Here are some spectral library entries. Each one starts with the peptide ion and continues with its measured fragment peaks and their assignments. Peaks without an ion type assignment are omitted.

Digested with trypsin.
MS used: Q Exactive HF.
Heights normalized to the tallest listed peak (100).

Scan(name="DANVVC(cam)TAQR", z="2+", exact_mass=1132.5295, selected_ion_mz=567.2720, peaks=[(159.0764, 20, "a2"), (175.1190, 29, "y1"), (187.0713, 34, "b2"), (301.1142, 56, "b3"), (358.6783, 5, "y6-H2O^2"), (372.1889, 8, "a4"), (400.1830, 10, "b4"), (475.2642, 6, "y4"), (635.2910, 75, "y5"), (734.3605, 100, "y6"), (833.4290, 28, "y7")])
Estimated probability: 99%

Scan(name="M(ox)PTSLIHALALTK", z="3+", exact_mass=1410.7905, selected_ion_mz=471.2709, peaks=[(110.0714, 100, "imm H"), (129.1023, 77, "y1-H2O"), (130.0861, 52, "y1-NH3"), (147.1126, 50, "y1"), (181.0966, 28, "b2-CH4SO"), (245.0951, 28, "b2"), (248.1600, 49, "y2"), (377.2334, 49, "y7^2"), (432.2805, 11, "y4"), (449.9367, 63, "precursor-CH4SO^3"), (545.3654, 16, "y5"), (584.3546, 14, "y11^2"), (595.3447, 45, "b6-CH4SO"), (616.4019, 51, "y6"), (753.4605, 17, "y7")])
Estimated probability: 99%

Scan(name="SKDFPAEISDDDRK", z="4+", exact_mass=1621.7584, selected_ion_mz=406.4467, peaks=[(102.0551, 15, "imm E"), (120.0807, 40, "imm F"), (129.1021, 25, "y1-H2O"), (147.1126, 11, "y1"), (173.0918, 22, "AE-CO internal"), (173.1282, 9, "IS-CO internal"), (201.0865, 28, "AE internal"), (201.1230, 10, "IS internal"), (203.0659, 8, "SD internal"), (209.6238, 8, "y3^2"), (215.1387, 63, "EI-CO internal"), (216.1326, 11, "b2"), (225.1230, 10, "EI-H2O internal"), (243.1333, 8, "EI internal"), (267.1364, 10, "y4^2"), (288.1445, 14, "b5^2"), (298.1391, 11, "PAE internal"), (303.2131, 35, "y2"), (313.1500, 15, "b3-H2O"), (324.6499, 10, "y5^2"), (331.1602, 14, "b3"), (368.1661, 57, "y6^2"), (400.2292, 8, "y3-H2O"), (418.2395, 33, "y3"), (424.7079, 26, "y7^2"), (450.2340, 15, "a4"), (460.2182, 8, "b4-H2O"), (478.2285, 94, "b4"), (480.2239, 42, "y8-H2O^2"), (489.2280, 9, "y8^2"), (524.7474, 8, "y9^2"), (533.2647, 39, "y4"), (646.3167, 10, "b6"), (648.2927, 41, "y5"), (717.3129, 10, "y6-H2O"), (735.3246, 100, "y6"), (848.4094, 15, "y7")])
Estimated probability: 99%

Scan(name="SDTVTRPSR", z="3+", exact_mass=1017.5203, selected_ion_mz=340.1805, peaks=[(112.0870, 5, "imm R-NH3"), (158.0923, 5, "y1-NH3"), (175.0714, 23, "a2"), (175.1191, 42, "y1"), (203.0664, 15, "b2"), (302.1702, 6, "TVT internal"), (308.6801, 16, "y5^2"), (358.2135, 24, "y6^2"), (359.2033, 19, "y3"), (408.7377, 100, "y7^2"), (457.2444, 28, "y8-H2O^2"), (466.2521, 33, "y8^2"), (599.3268, 27, "y5-NH3")])
Estimated probability: 99%

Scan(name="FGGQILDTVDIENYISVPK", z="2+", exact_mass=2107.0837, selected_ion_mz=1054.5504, peaks=[(101.0714, 15, "imm Q"), (120.0807, 58, "imm F"), (129.1020, 38, "y1-H2O"), (136.0756, 38, "imm Y"), (147.1127, 19, "y1"), (169.1335, 13, "VP-CO internal"), (186.0872, 12, "GQ internal"), (197.1282, 14, "VP internal"), (205.0971, 20, "b2"), (226.1545, 15, "y2-H2O"), (243.1092, 16, "GGQ internal"), (244.1650, 100, "y2"), (299.1718, 13, "GQI internal"), (356.1924, 16, "GGQI internal"), (390.1765, 70, "b4"), (430.2665, 12, "y4"), (475.2658, 11, "a5"), (486.2335, 12, "b5-NH3"), (503.2606, 43, "b5"), (616.3470, 14, "b6"), (949.5023, 11, "y8"), (1062.5720, 15, "y9"), (1177.6024, 36, "y10"), (1276.6720, 16, "y11"), (1377.7207, 16, "y12"), (1492.7439, 13, "y13"), (1605.8344, 18, "y14")])
Estimated probability: 99%

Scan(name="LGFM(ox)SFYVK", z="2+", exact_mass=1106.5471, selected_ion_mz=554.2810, peaks=[(120.0806, 100, "imm F"), (129.1019, 20, "y1-H2O"), (130.0859, 23, "y1-NH3"), (136.0752, 15, "imm Y"), (143.1175, 14, "a2"), (147.1123, 42, "y1"), (171.1122, 21, "b2"), (177.1016, 27, "GF-CO internal"), (205.0965, 10, "GF internal"), (235.0737, 3, "M(ox)S internal"), (235.1066, 5, "SF internal"), (246.1806, 24, "y2"), (295.1105, 13, "FM(ox) internal"), (311.1369, 2, "FY internal"), (318.1803, 10, "b3"), (352.1299, 3, "GFM(ox) internal"), (364.1305, 2, "FM(ox)S-H2O internal"), (380.1565, 2, "SFY-H2O internal"), (382.1417, 13, "FM(ox)S internal"), (398.1697, 15, "SFY internal"), (409.2433, 23, "y3"), (437.2265, 11, "y7-CH4SO^2"), (465.2140, 2, "b4"), (469.2240, 13, "y7^2"), (497.2386, 3, "SFYV internal"), (545.2031, 6, "M(ox)SFY internal"), (556.3124, 11, "y4"), (643.3425, 41, "y5"), (726.3794, 26, "y6-CH4SO"), (790.3780, 37, "y6"), (873.4456, 14, "y7-CH4SO"), (930.4680, 47, "y8-CH4SO"), (937.4464, 13, "y7"), (994.4659, 47, "y8")])
Estimated probability: 99%